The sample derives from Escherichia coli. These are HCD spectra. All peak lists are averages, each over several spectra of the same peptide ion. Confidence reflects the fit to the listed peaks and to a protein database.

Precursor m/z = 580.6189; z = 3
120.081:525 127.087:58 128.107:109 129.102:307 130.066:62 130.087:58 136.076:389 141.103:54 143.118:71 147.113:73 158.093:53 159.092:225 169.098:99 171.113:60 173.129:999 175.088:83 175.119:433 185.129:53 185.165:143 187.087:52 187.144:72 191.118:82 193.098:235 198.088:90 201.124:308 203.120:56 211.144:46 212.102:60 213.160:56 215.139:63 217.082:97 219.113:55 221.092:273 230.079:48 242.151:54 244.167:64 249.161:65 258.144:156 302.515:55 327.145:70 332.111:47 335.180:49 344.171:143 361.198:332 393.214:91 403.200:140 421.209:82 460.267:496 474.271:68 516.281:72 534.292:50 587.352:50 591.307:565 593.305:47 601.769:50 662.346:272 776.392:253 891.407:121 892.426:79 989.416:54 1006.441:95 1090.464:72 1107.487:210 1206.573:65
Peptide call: SIGYLVTDDNAMVWR (99%)
Molecular formula: C77H118N20O24S
Calculated monoisotopic mass: 1738.8349 Da
Explained intensity: 71%
Backbone bonds with an ion: 13 of 14
Protein: Iron-sulfur cluster carrier protein (mrp, P0AF08)
Organism: Escherichia coli
Annotated peaks:
| m/z | ion |
|---|---|
| 136.076 | Y immonium |
| 143.118 | int. IG-CO |
| 158.093 | y1-NH3 |
| 159.092 | W immonium |
| 171.113 | int. IG |
| 173.129 | a2 |
| 175.119 | y1 |
| 185.165 | int. LV-CO |
| 193.098 | int. GY-CO |
| 201.124 | b2 |
| 213.160 | int. LV |
| 217.082 | int. TD |
| 221.092 | int. GY |
| 230.079 | int. DN |
| 258.144 | b3 |
| 332.111 | int. TDD |
| 344.171 | y2-NH3 |
| 361.198 | y2 |
| 393.214 | a4 |
| 403.200 | b4-H2O |
| 421.209 | b4 |
| 460.267 | y3 |
| 516.281 | b5-H2O |
| 534.292 | b5 |
| 591.307 | y4 |
| 662.346 | y5 |
| 776.392 | y6 |
| 891.407 | y7 |
| 989.416 | y8-NH3 |
| 1006.441 | y8 |
| 1090.464 | y9-NH3 |
| 1107.487 | y9 |
| 1206.573 | y10 |